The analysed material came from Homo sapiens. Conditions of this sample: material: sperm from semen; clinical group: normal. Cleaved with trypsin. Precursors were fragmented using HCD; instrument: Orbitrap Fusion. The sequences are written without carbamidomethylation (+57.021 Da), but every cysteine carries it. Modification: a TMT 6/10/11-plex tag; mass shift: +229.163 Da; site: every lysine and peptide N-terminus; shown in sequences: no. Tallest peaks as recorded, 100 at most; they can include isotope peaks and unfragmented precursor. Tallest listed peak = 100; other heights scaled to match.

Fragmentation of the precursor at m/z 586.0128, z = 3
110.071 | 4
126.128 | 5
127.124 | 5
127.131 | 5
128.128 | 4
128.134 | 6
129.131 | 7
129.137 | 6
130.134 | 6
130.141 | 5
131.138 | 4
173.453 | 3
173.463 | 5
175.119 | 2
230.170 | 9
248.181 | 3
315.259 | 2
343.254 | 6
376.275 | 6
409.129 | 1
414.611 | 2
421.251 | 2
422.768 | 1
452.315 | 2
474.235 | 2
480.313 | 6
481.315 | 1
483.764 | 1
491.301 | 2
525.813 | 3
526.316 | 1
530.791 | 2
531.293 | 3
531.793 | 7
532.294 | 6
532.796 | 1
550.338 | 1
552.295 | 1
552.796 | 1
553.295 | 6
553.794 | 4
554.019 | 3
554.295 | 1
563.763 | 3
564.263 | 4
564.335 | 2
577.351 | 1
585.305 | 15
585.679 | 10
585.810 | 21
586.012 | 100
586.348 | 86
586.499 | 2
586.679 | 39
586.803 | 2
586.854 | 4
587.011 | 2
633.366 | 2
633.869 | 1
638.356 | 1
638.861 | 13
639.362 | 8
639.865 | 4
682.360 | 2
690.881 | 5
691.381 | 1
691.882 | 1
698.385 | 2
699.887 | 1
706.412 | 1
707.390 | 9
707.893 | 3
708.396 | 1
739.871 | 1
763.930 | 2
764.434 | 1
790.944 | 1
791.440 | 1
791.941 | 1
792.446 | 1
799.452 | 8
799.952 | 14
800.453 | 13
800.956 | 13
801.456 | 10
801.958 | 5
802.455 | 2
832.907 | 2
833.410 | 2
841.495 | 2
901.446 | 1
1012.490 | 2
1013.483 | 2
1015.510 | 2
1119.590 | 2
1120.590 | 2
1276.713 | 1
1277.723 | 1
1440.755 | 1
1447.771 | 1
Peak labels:
- y1 +K, 376.28
- y2 +D, 491.30
- y5++ +SKD, 525.81
- y7 +PE, 1276.71
- y7++, 638.86
- y8++ +H, 707.39
- b1 +L, 343.25
- b2 +H, 480.31
- b4 +PE, 706.41
- b7++ +SKD, 633.37
- b8++ +D, 690.88
- y8-H2O++, 698.39
- b8-NH3++, 682.36
- a1, 315.26
- a2, 452.32
- precursor+++, 586.01
- int(PESKDD), 901.45
- Imm-H, 110.07
- cleaved tag, 230.17
- reporter, 126.13
- reporter, 127.12
- reporter, 127.13
- reporter, 128.13
- reporter, 128.13
- reporter, 129.13
- reporter, 129.14
- reporter, 130.13
- reporter, 130.14
- reporter, 131.14
- b2 13C, 481.32
- y5++ 13C, 526.32
- precursor+++ 13C, 586.35
- precursor+++ 13C2, 586.68
- precursor+++ 13C3, 587.01
- b7++ 13C, 633.87
- y7++ 13C, 639.36
- y7++ 13C2, 639.87
- b8++ 13C, 691.38
- b8++ 13C2, 691.88
- y8++ 13C, 707.89
- y8++ 13C2, 708.40
- y7 13C, 1277.72
Putative peptide: LHPESKDDK, confident, 99%
Chemical formula: C69[13C]12H133N16[15N]3O23
Theoretical neutral mass: 1755.0135 Da
Matched intensity: 64%
Bond coverage: 5 of 8
Protein match: T-complex protein 1 subunit alpha (TCP1, P17987)
Species: Homo sapiens
Observed mass: 1755.017 Da
Order not shown by the fragments: P3-E4, S5-D7